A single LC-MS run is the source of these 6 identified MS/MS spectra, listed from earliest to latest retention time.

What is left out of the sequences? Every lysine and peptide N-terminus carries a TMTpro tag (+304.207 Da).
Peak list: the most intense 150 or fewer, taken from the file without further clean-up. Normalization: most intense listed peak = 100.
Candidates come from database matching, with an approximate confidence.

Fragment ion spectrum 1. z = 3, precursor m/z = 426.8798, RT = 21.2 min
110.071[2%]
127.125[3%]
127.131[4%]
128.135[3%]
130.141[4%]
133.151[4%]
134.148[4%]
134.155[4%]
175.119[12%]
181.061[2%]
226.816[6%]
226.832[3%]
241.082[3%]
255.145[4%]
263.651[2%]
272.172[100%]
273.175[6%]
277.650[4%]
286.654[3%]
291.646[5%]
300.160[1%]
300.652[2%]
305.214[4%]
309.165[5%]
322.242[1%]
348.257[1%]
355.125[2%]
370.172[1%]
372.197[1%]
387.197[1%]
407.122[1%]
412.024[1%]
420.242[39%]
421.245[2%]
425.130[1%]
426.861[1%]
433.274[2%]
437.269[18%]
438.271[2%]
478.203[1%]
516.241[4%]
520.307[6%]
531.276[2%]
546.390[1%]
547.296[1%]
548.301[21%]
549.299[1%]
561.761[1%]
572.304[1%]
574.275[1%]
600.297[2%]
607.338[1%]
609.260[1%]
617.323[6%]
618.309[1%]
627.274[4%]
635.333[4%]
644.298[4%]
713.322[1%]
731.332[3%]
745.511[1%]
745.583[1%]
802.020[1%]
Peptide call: DQSQEDPR - 0.99
Peak identities: y1 at 175.119; y2 at 272.172; y3 at 387.197; y4 at 516.241; y5 at 644.298; y6 at 731.332; b1 at 420.242; b2 at 548.301; b3 at 635.333; y2-NH3 at 255.145; y3-NH3 at 370.172; y5-NH3 at 627.274; y6-H2O at 713.322; b2-NH3 at 531.276; b3-H2O at 617.323; b3-NH3 at 618.309; a2 at 520.307; a3 at 607.338; cleaved tag at 305.214; tag reporter at 127.125; tag reporter at 127.131; tag reporter at 128.135; tag reporter at 130.141; tag reporter at 133.151; tag reporter at 134.148; tag reporter at 134.155; y2 M+1 at 273.175; b1 M+1 at 421.245; b2 M+1 at 549.299

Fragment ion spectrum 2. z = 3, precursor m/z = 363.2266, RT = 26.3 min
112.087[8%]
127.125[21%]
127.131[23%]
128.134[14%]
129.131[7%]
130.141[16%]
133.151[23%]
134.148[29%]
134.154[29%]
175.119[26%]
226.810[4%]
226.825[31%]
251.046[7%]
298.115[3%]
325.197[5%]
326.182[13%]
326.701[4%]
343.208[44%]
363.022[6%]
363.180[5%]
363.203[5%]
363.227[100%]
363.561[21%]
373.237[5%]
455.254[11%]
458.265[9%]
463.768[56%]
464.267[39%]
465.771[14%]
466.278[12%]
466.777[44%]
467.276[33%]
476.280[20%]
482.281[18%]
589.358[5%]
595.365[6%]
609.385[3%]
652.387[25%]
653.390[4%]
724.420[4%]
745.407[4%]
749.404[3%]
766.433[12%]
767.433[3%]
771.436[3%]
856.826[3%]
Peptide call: NGLRPAR - 0.90
Peak identities: y1 at 175.119; y3 at 343.208; b2 at 476.280; b3 at 589.358; b4 2+ at 373.237; y3-H2O at 325.197; y3-NH3 at 326.182; y4-NH3 at 482.281; y5-NH3 at 595.365; y6-NH3 at 652.387; y6-NH3 2+ at 326.701; b2-H2O at 458.265; parent 3+ at 363.227; R-NH3 immonium at 112.087; tag reporter at 127.125; tag reporter at 127.131; tag reporter at 128.134; tag reporter at 129.131; tag reporter at 130.141; tag reporter at 133.151; tag reporter at 134.148; tag reporter at 134.154; parent 3+ M+1 at 363.561; y6-NH3 M+1 at 653.390

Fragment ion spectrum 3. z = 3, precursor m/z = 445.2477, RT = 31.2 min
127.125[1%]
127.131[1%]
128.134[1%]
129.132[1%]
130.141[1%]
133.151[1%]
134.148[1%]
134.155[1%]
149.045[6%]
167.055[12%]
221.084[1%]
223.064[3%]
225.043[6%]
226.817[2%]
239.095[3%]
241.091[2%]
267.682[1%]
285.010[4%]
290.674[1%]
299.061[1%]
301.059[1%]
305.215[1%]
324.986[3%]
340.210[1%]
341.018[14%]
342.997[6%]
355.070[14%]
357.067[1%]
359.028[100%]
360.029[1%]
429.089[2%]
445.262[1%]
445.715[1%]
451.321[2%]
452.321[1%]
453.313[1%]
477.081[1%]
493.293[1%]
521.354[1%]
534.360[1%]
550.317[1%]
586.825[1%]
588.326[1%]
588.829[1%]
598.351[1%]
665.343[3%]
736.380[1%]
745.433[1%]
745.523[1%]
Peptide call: STGDAM[Oxidation]K - 0.90
Peak identities: y1 at 451.321; y2 at 598.351; b2 at 493.293; b3 at 550.317; b4 at 665.343; b5 at 736.380; y2-CH4SO at 534.360; cleaved tag at 305.215; tag reporter at 127.125; tag reporter at 127.131; tag reporter at 128.134; tag reporter at 129.132; tag reporter at 130.141; tag reporter at 133.151; tag reporter at 134.148; tag reporter at 134.155; y1 M+1 at 452.321

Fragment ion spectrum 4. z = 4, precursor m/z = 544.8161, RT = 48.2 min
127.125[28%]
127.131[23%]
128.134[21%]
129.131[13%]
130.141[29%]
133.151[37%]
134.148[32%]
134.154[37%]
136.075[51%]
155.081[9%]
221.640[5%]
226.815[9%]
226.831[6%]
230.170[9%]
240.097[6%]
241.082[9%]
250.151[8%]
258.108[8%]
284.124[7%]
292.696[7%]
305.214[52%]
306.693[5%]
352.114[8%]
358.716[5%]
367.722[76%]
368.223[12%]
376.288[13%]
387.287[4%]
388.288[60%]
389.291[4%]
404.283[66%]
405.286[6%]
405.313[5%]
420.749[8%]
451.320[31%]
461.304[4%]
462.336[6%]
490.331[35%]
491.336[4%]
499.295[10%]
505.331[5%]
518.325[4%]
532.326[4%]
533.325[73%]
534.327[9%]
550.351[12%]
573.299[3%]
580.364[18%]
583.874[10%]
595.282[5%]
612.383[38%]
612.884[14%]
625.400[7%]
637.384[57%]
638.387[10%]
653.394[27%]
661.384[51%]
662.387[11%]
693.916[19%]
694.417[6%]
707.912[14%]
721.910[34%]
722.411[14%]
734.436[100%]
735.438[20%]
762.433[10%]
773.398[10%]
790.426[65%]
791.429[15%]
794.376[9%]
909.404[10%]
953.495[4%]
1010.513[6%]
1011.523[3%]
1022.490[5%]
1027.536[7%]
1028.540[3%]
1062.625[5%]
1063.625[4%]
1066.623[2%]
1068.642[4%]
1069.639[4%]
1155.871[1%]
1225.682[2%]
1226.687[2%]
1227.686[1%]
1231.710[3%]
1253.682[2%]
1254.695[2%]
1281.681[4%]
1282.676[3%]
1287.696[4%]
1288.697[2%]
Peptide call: VEQEYGKPGEK - 0.99
Peak identities: y1 at 451.320; y2 at 580.364; y3 at 637.384; y4 at 734.436; y4 2+ at 367.722; y5 2+ at 583.874; y6 2+ at 612.383; y7 2+ at 693.916; b1 at 404.283; b2 at 533.325; b3 at 661.384; b4 at 790.426; b5 at 953.495; b6 at 1010.513; b7 2+ at 721.910; y4-H2O 2+ at 358.716; b4-NH3 at 773.398; a1 at 376.288; a2 at 505.331; a4 at 762.433; int. PG at 155.081; int. EQ-H2O at 240.097; int. EQ at 258.108; int. PGE at 284.124; int. GK-CO at 462.336; int. GK at 490.331; int. YGK at 653.394; Y immonium at 136.075; cleaved tag at 305.214; tag reporter at 127.125; tag reporter at 127.131; tag reporter at 128.134; tag reporter at 129.131; tag reporter at 130.141; tag reporter at 133.151; tag reporter at 134.148; tag reporter at 134.154; y4 2+ M+1 at 368.223; b1 M+1 at 405.286; int. GK M+1 at 491.336; b2 M+1 at 534.327; y6 2+ M+1 at 612.884; y3 M+1 at 638.387; b3 M+1 at 662.387; y7 2+ M+1 at 694.417; b7 2+ M+1 at 722.411; y4 M+1 at 735.438; b4 M+1 at 791.429; b6 M+1 at 1011.523
Probable co-eluting peptide: HGLLDAQEYQR/3 at m/z 545.29, with b2 at 499.295; y4 at 595.282; y6 at 794.376; y7 at 909.404; y8 at 1022.490

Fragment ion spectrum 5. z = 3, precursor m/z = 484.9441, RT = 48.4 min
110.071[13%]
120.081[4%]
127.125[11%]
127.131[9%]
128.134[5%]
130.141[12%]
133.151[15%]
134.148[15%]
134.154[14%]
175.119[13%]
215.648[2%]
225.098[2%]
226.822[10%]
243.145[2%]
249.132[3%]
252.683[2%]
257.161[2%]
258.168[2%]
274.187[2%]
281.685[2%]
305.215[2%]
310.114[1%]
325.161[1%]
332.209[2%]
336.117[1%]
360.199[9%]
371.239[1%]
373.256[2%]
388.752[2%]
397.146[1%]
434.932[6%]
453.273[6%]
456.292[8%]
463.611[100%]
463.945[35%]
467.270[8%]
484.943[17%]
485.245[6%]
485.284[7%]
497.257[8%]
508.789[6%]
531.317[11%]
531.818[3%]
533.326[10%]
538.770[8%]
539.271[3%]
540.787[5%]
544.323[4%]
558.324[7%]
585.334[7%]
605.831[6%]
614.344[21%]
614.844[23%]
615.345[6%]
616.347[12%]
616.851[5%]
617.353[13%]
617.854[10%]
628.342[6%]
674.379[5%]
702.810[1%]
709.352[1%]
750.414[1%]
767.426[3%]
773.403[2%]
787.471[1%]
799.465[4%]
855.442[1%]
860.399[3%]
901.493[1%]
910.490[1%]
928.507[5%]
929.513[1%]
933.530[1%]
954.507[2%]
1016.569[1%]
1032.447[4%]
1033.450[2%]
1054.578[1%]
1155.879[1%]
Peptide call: RETLEM[Oxidation]VVR - 0.90
Peak identities: y1 at 175.119; y2 at 274.187; y3 at 373.256; b5 at 933.530; b5 2+ at 467.270; b6 2+ at 540.787; y2-NH3 at 257.161; y4-CH4SO at 456.292; y5-CH4SO at 585.334; y7-CH4SO at 799.465; y8-CH4SO at 928.507; b3-NH3 at 674.379; b6-CH4SO at 1016.569; parent-CH4SO 3+ at 463.611; parent 3+ at 484.943; cleaved tag at 305.215; tag reporter at 127.125; tag reporter at 127.131; tag reporter at 128.134; tag reporter at 130.141; tag reporter at 133.151; tag reporter at 134.148; tag reporter at 134.154; parent-CH4SO 3+ M+1 at 463.945; y8-CH4SO M+1 at 929.513

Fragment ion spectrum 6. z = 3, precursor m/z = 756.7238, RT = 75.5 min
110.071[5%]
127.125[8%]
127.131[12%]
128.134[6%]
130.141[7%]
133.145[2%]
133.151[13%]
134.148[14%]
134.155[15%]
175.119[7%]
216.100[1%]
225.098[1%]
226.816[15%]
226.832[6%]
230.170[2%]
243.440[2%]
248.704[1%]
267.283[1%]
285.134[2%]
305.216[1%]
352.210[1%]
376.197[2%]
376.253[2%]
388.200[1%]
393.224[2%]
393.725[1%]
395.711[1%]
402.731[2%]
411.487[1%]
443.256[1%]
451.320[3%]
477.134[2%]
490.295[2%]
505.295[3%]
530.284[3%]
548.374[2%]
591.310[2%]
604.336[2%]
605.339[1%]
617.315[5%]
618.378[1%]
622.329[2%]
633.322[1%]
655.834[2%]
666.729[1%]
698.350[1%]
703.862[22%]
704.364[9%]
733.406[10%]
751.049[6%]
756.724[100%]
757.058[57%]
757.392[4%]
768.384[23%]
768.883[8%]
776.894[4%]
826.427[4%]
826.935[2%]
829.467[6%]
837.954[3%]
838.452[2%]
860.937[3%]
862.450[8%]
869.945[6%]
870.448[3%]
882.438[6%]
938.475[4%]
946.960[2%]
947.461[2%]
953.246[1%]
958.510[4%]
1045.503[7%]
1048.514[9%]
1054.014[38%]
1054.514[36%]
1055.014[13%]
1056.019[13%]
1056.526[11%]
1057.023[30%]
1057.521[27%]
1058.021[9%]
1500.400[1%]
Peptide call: AELDEYREELVSHFAR - 0.99
Peak identities: y1 at 175.119; y3 at 393.224; y4 at 530.284; y5 at 617.315; y7 at 829.467; y8 at 958.510; y10 2+ at 622.329; y11 2+ at 703.862; y12 2+ at 768.384; y14 2+ at 882.438; y15 2+ at 946.960; b1 at 376.253; b2 at 505.295; b3 at 618.378; b4 at 733.406; b5 at 862.450; b7 2+ at 591.310; b8 2+ at 655.834; b10 2+ at 776.894; b11 2+ at 826.427; b12 2+ at 869.945; b13 2+ at 938.475; y3-NH3 at 376.197; b12-H2O 2+ at 860.937; parent-NH3 3+ at 751.049; parent 3+ at 756.724; int. SH at 225.098; int. HF at 285.134; H immonium at 110.071; cleaved tag at 305.216; tag reporter at 127.125; tag reporter at 127.131; tag reporter at 128.134; tag reporter at 130.141; tag reporter at 133.145; tag reporter at 133.151; tag reporter at 134.148; tag reporter at 134.155; y11 2+ M+1 at 704.364; parent 3+ M+1 at 757.058; parent 3+ M+2 at 757.392; y12 2+ M+1 at 768.883; b11 2+ M+1 at 826.935; b12 2+ M+1 at 870.448; y15 2+ M+1 at 947.461

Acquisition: Enzyme: trypsin. Spectra from Orbitrap Fusion Lumos.